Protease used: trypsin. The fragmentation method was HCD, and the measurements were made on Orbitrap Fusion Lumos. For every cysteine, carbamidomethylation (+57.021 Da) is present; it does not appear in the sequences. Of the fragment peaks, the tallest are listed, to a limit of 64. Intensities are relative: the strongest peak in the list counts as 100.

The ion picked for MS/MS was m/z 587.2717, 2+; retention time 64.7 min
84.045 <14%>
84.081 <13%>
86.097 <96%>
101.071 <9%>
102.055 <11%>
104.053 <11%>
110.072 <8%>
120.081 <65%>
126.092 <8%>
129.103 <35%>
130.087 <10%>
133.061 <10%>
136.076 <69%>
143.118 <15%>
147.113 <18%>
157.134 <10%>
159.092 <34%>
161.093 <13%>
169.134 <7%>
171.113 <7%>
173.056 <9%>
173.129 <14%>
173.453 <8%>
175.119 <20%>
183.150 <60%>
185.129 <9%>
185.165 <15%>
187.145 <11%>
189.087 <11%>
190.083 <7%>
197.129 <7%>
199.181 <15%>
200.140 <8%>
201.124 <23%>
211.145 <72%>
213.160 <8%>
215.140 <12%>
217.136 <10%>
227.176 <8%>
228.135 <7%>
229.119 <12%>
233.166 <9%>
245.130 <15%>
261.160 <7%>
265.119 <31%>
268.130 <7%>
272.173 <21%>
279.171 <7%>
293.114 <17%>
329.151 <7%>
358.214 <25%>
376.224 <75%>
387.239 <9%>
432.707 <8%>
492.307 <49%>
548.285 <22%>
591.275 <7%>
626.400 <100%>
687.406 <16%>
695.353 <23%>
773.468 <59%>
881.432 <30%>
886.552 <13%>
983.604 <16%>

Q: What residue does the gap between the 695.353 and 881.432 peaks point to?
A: The interval measures 186.079 and matches tryptophan (W), residue mass 186.079.

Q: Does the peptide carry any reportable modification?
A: No, none to report.

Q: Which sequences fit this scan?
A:
1. YEWFFEPR - 0.99

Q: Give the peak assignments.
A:
m/z 84.05: immonium E-H2O
m/z 102.06: immonium E
m/z 120.08: immonium F
m/z 136.08: immonium Y
m/z 159.09: immonium W
m/z 175.12: y1
m/z 265.12: a2
m/z 272.17: y2
m/z 293.11: b2
m/z 432.71: y6-NH3++
m/z 548.29: y4
m/z 695.35: y5
m/z 881.43: y6
Probable co-eluting peptide: TSPLFPLLQR [z=2] - b2 189.09, y5 626.40, y6 773.47, y7 886.55, y8 983.60